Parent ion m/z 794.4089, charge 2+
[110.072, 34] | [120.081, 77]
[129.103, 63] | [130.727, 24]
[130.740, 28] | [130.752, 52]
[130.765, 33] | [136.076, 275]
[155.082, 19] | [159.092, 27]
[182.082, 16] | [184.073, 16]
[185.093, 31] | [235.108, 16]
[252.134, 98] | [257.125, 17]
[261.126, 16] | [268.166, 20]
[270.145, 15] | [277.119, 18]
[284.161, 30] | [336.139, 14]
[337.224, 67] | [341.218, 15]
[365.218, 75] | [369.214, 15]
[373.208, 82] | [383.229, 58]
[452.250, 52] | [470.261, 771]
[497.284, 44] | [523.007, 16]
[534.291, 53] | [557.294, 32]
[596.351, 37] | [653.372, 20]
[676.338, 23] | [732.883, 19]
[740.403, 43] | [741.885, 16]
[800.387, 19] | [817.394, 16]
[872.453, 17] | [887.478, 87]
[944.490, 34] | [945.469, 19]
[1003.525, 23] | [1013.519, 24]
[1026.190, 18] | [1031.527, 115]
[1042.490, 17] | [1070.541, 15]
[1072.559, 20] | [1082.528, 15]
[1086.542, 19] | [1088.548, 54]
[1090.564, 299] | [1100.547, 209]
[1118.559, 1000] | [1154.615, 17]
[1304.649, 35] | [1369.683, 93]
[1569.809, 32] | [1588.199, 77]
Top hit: [+42.0106]-AAVGRVGSFGSSPPGLS
Assignment confidence: high
Elemental formula: C69H110N20O23
Share of listed intensity explained: 74%
Backbone bonds with an ion: 13 of 16
Protein: Cytoplasmic dynein 1 light intermediate chain 1 (DYNC1LI1, Q9Y6G9)
Position in protein: 2-18
Observed mass: 1586.803 Da
Stretches of unproven order: A1-A2, G4-R5, P14-G15
Fragment annotation:
mz,ion
373.208,y_4
470.261,y_5
557.294,y_6
1304.649,y_14
185.093,b_2
284.161,b_3
497.284,b_5
596.351,b_6
653.372,b_7
740.403,b_8
887.478,b_9
944.490,b_10
1031.527,b_11
1118.559,b_12
1369.683,b_15
741.885,b_16(2+)
452.250,y_5-H2O
1013.519,b_11-H2O
1100.547,b_12-H2O
676.338,b_15-H2O(2+)
732.883,b_16-H2O(2+)
1003.525,a_11
1090.564,a_12
155.082,int PG
235.108,int SF
252.134,int PPG
268.166,int PGL
365.218,int PPGL
120.081,imm F

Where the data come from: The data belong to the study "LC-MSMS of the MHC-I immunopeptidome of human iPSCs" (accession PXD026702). The material is from Homo sapiens. The study profiles MHC class I-presented peptides of human induced pluripotent stem cells to find pluripotency-associated peptides that could serve as shared tumor-specific antigens. Three iPSC lines were analysed either untreated or after interferon gamma treatment to raise MHC-I levels, each in two technical injections. Take into account that no protease digestion was applied to these peptides. Source instrument: Q Exactive HF.